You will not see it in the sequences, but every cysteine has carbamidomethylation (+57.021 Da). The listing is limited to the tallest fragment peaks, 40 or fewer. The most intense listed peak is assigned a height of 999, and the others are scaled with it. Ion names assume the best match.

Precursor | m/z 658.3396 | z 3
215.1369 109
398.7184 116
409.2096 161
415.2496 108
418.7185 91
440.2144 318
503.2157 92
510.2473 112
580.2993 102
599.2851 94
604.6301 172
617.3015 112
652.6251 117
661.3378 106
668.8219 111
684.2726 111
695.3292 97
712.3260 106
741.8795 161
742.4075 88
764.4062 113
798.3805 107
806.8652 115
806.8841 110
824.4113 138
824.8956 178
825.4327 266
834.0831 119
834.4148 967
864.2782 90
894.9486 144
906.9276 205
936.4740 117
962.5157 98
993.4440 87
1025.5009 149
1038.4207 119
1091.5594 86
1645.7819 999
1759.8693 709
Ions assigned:
834.4148  y7
962.5157  y8 +K
1091.5594  y9 +E
741.8795  y12++ +YLD
1645.7819  y13 +Y
936.4740  y15++ +LI
215.1369  b2 +TL
440.2144  int IYY
Candidates: {"TLIYYLDEKPPQFSMK": "fairly confident"}
Modifications: none
Monoisotopic mass: 1972.0016 Da
Precursor error: -2.3 ppm
Matched intensity: 39%
Bond coverage: 7 of 15
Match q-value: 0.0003
Source protein: Tumor-associated calcium signal transducer 2 (Tacstd2, Q8BGV3)
Taxon: Mus musculus
Observed mass: 1971.997 Da

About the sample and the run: The sample derives from Mus musculus. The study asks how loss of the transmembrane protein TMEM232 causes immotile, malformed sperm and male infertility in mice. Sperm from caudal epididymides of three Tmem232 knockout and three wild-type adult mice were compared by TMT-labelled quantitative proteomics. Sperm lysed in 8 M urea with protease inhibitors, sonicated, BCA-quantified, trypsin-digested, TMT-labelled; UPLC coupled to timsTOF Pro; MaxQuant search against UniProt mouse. The proteins underwent trypsin digestion. Instrument of acquisition: timsTOF Pro. Where isotope peaks gave a fragment's charge, it was converted to its singly charged m/z.